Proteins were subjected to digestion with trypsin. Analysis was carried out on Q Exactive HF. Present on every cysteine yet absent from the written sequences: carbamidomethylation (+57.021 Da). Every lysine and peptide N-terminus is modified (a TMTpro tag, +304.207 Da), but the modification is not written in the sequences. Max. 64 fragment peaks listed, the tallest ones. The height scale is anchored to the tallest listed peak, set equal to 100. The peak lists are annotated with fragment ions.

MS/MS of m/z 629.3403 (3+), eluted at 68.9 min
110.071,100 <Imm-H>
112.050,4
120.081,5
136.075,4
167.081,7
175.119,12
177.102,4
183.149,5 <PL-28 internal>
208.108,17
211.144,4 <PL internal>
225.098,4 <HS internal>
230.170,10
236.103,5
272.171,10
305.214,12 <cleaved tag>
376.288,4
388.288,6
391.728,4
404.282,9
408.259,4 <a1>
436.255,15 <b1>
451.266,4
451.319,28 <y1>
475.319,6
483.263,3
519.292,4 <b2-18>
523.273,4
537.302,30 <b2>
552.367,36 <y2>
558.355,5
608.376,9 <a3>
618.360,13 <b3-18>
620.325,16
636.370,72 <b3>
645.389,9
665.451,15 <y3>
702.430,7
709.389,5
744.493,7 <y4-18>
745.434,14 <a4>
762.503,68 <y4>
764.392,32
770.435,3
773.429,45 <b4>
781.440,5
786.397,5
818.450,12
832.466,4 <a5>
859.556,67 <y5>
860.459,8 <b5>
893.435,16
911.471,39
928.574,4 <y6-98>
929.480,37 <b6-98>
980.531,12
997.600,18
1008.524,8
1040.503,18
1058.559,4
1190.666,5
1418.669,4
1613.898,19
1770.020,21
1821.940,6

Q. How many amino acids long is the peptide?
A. Length: 11 residues.

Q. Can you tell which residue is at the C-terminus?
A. Lysine (K).

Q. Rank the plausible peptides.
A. MTVHSS(ph)PPLTK - 0.99
Likely also present: VAM(ox)SHFEPSEYIR, charge 3, m/z 629.32; its peaks: 175.119: y1; 451.266: y3; 475.319: b2; 709.389: b4; 764.392: y6; 893.435: y7; 1040.503: y8